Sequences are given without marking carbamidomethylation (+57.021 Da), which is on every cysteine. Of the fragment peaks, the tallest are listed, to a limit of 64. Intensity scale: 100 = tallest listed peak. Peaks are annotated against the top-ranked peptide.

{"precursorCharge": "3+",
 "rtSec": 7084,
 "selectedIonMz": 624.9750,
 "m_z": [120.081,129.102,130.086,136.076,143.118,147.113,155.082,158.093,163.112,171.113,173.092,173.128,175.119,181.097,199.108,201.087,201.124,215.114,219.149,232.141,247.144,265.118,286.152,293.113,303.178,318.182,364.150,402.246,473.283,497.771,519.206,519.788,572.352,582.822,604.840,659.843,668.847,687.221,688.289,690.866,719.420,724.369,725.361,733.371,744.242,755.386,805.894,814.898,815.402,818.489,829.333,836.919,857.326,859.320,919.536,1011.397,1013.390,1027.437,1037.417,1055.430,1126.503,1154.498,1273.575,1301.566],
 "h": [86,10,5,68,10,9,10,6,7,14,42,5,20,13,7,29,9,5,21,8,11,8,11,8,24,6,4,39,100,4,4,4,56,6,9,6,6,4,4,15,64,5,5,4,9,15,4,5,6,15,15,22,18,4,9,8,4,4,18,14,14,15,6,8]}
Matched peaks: 120.081 -> immonium F; 136.076 -> immonium Y; 143.118 -> internal-GI-CO; 158.093 -> y1-NH3; 171.113 -> internal-GI; 173.092 -> a2; 173.128 -> internal-TV-CO; 175.119 -> y1; 181.097 -> internal-PT-H2O; 199.108 -> internal-PT; 201.087 -> b2; 201.124 -> internal-TV; 215.114 -> y2-NH3; 219.149 -> internal-VF-CO; 232.141 -> y2; 247.144 -> internal-VF; 265.118 -> internal-EY-CO; 286.152 -> y3-NH3; 293.113 -> internal-EY; 303.178 -> y3; 318.182 -> internal-FVA; 364.150 -> b3; 402.246 -> y4; 473.283 -> y5; 572.352 -> y6; 687.221 -> b6; 690.866 -> y14^2; 719.420 -> y7; 744.242 -> b7; 755.386 -> y15^2; 818.489 -> y8; 829.333 -> a8; 836.919 -> y16^2; 857.326 -> b8; 919.536 -> y9; 1027.437 -> a10; 1037.417 -> b10-H2O; 1055.430 -> b10; 1126.503 -> a11; 1154.498 -> b11; 1273.575 -> a12; 1301.566 -> b12
Interpretation: AEYEGDGIPTVFVAVAGR with a sodium ion in place of a proton (+21.982 Da); the site is not settled
How sure: 90%
Other possibilities: none close
Precursor neutral mass: 1871.903 Da

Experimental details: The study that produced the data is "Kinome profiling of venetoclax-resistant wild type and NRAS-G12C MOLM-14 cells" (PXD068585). organism=Homo sapiens. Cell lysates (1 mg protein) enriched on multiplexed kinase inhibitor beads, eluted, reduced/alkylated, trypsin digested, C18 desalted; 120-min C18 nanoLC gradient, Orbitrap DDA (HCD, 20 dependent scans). Sample conditions: strain: MOLM-14; material: cells; genotype: NRAS G12C; extract: multiplexed kinase inhibitor bead enrichment. The digest was prepared with trypsin. Fragmentation: HCD; instrument: Q Exactive HF.